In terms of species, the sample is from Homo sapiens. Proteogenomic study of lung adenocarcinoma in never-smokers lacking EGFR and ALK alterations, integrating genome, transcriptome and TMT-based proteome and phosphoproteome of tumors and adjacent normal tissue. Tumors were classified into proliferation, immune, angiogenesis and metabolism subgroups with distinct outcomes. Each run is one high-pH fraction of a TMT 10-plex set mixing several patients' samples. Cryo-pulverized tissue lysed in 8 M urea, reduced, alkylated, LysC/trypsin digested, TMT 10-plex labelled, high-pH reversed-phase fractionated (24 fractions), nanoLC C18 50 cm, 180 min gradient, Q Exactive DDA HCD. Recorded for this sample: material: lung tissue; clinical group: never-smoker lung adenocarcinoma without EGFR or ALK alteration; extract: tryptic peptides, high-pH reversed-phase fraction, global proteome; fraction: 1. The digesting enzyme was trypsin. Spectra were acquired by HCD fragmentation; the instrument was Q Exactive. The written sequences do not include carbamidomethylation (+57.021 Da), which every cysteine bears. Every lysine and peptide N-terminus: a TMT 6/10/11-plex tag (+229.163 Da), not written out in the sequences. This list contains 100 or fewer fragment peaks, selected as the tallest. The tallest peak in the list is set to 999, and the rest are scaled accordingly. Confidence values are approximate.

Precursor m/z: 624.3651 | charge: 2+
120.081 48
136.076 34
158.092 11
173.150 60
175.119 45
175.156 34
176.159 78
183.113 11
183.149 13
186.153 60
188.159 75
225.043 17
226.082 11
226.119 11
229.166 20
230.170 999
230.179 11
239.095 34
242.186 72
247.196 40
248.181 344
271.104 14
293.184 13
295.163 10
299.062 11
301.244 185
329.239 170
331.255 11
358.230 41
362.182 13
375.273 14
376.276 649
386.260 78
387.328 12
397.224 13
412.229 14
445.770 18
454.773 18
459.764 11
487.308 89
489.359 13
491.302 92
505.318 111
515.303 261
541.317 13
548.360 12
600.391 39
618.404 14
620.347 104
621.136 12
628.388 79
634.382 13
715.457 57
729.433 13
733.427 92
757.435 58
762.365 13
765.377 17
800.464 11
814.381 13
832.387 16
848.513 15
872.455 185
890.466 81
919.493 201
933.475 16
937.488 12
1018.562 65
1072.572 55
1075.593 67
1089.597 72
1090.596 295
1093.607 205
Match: VGEIEDK
Confidence: 0.99
Runners-up: none
Modifications: only the fixed ones
Monoisotopic mass: 1246.7175 Da
Precursor mass error: -1.5 ppm
Protein: Golgin subfamily B member 1 (GOLGB1, Q14789)
Protein's organism: Homo sapiens
Identified fragments:
230.170: tag ion
301.244: a_1+
329.239: b_1+
376.276: y_1+
386.260: b_2+
487.308: a_3+
491.302: y_2+
515.303: b_3+
600.391: a_4+
620.347: y_3+
628.388: b_4+
729.433: a_5+
733.427: y_4+
757.435: b_5+
872.455: b_6+
919.493: y_6+